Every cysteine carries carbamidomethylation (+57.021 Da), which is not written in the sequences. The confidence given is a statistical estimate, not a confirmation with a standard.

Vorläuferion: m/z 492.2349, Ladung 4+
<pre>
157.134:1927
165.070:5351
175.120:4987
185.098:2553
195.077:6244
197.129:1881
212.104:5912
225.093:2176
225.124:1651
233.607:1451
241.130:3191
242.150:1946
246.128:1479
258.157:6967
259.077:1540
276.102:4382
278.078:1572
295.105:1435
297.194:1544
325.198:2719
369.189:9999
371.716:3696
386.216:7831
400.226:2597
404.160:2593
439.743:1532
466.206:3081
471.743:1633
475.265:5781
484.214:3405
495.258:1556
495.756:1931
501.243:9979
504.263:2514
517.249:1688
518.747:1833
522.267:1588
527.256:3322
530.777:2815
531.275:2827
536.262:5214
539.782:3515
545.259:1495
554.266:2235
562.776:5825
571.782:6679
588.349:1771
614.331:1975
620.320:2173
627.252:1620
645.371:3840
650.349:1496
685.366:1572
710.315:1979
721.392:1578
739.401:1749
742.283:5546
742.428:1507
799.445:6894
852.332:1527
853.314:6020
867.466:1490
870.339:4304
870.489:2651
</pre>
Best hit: unknown
Measured neutral mass: 1964.910 Da

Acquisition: The biological source of the sample is Homo sapiens. Mass spectrometer used: Q Exactive.